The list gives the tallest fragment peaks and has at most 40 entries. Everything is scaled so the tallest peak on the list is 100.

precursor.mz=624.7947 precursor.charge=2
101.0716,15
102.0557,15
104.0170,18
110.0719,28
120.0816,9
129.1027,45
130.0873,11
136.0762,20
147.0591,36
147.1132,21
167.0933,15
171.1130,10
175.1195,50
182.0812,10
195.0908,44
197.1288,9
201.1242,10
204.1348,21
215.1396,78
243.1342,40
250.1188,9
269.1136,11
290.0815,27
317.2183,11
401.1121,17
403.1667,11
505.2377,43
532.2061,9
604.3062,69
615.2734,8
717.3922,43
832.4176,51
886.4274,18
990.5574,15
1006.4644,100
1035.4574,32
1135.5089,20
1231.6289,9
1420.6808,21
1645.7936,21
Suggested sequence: IEC[Propionamide]DIVNTDR
Assignment confidence: fairly confident, 90%
Modified residues: propionamide on C3; Formula: C50H85N15O20S; Calculated mass: 1247.5816 Da; Precursor error: -5.4 ppm; Share of listed intensity explained: 53%; Backbone bonds with an ion: 7 of 9; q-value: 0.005; Source protein: Glutamate synthase [NADH] (SMACR_02431, A0A8S8ZNE8); Protein positions: 1318-1327; Residues whose order the peaks leave open: N7-D9
Ion assignments: {"175.12": "y1", "505.24": "y4", "604.31": "y5", "717.39": "y6", "832.42": "y7", "1006.46": "y8", "1135.51": "y9", "243.13": "b2", "532.21": "b4", "215.14": "a2", "290.08": "internal C[Propionamide]D", "403.17": "internal C[Propionamide]DI", "102.06": "imm E"}

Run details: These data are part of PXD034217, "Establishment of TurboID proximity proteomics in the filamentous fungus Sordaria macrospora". The biological material was derived from Sordaria macrospora. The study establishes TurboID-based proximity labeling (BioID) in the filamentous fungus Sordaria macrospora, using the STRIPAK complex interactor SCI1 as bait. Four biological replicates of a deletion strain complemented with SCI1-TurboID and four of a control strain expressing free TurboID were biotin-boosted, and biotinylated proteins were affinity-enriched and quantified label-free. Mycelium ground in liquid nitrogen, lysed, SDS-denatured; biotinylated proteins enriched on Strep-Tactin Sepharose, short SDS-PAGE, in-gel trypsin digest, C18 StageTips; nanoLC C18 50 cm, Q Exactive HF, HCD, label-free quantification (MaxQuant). Recorded for this sample: material: mycelium; medium: Sordaria Westergaard's medium with 50 nM biotin and 40 mg/L arginine; time: 4 days growth; treatment: biotin boost 10 µM, 30 min; extract: biotin affinity purification (Strep-Tactin). The protein sample was treated with trypsin for digestion. The spectra were recorded on Q Exactive HF. Processing: isotope clusters collapsed and converted to charge 1; other peaks left as measured.